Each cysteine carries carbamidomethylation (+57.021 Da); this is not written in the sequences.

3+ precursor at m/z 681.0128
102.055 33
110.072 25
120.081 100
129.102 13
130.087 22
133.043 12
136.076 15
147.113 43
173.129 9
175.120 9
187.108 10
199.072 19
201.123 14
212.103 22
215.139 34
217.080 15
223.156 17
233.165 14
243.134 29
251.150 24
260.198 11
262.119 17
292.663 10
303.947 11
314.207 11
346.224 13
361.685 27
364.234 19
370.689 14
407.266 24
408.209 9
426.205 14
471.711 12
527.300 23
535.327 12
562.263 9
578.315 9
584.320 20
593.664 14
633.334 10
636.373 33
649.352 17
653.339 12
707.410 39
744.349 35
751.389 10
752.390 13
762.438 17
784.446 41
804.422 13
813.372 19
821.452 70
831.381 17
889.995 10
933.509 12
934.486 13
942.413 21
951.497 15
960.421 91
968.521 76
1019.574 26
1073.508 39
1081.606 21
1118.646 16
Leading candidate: HILYGCSEIFNATQFIK (high, 99%)
Modifications: only the fixed ones | Cleavages seen: 15 of 16 | Protein match: Sec1 family domain-containing protein 1 (Scfd1, Q8BRF7) | Residues: 615-631 | Species: Mus musculus | Precursor neutral mass: 2040.017 Da | Order taken from the database: H1-I2
Peak assignments:
102.055,Imm-E
110.072,Imm-H
120.081,Imm-F
129.102,y1-H2O+
130.087,y1-NH3+
133.043,Imm-C(cam)
136.076,Imm-Y
147.113,y1+
199.072,int. SE-H2O
215.139,int. EI-CO
217.080,int. SE
223.156,a2+
243.134,int. EI
251.150,b2+
260.198,y2+
262.119,int. FN
292.663,b5++
346.224,b3-H2O+
364.234,b3+
407.266,y3+
471.711,b8-H2O++
527.300,b4+
535.327,y4+
584.320,b5+
636.373,y5+
707.410,y6+
744.349,b6+
804.422,y7-NH3+
813.372,b7-H2O+
821.452,y7+
831.381,b7+
942.413,b8-H2O+
951.497,y8-NH3+
960.421,b8+
968.521,y8+
1073.508,b9+
1081.606,y9+

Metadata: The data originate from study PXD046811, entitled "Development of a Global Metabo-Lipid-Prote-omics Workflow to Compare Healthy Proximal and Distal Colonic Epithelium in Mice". Biological source: Mus musculus. Conditions of this sample: genotype: wild type; health: healthy. Digestion of the proteins employed trypsin. Spectra were recorded on Q Exactive HF-X using HCD fragmentation.